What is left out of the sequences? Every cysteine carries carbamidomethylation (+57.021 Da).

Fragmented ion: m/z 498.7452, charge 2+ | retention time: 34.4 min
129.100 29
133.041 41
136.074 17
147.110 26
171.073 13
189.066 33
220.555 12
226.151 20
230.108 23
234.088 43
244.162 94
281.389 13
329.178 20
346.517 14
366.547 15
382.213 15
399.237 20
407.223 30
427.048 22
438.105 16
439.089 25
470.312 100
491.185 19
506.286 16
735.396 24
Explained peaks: y1 +K = 147.110 | y2 +P = 244.162 | y3 +Y = 407.223 | y4 +V = 506.286 | y6 +TQ = 735.396 | b4 = 491.185 | y1-H2O = 129.100 | y2-H2O = 226.151 | a1 = 133.041 | a2 = 234.088 | TQ internal = 230.108 | TQV internal = 329.178 | immonium Y = 136.074
Rank 1: CTTQVYPK
Conf.: confident
Calculated monoisotopic mass: 995.4746 Da
Error: +1.2 ppm
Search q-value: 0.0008
Neutral mass: 995.476 Da
Order not fixed by the main ion series: C1-T2, T3-Q4

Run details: Sample details: organism: Nicotiana benthamiana. The peptides result from digestion with trypsin. Fragmentation was carried out by HCD, with Orbitrap Exploris 480 as the instrument.